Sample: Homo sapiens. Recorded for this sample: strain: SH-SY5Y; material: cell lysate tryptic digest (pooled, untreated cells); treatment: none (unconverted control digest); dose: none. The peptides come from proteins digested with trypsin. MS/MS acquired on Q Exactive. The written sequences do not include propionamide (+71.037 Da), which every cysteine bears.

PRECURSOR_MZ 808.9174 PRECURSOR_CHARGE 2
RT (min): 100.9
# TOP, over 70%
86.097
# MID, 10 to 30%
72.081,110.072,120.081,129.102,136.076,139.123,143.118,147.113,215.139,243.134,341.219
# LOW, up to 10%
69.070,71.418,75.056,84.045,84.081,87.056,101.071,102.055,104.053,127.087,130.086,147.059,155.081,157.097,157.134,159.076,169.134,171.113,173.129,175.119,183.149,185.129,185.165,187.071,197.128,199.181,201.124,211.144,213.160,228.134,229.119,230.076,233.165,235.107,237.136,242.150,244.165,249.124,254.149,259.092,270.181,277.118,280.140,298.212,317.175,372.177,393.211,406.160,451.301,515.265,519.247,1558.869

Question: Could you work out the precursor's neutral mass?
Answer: From (m/z − 1.00728) × 2 we get 1615.820 Da.

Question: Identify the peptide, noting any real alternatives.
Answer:
- IEEFLEEVLCPPK, confident

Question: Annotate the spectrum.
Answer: 86.097 -> imm(L/I), 341.219 -> y3, 120.081 -> imm(F), 72.081 -> imm(V), 243.134 -> b2, 215.139 -> a2, 147.113 -> y1, 129.102 -> y1-18, 372.177 -> b3, 244.165 -> y2, 213.160 -> int VL, 84.081 -> imm(K-17), 84.045 -> imm(E-18), 515.265 -> y4, 102.055 -> imm(E), 185.165 -> int VL-28, 259.092 -> int EE, 201.124 -> int EV-28, 130.086 -> y1-17, 229.119 -> int EV, 277.118 -> int EF, 249.124 -> int EF-28, 406.160 -> int EEF, 519.247 -> b4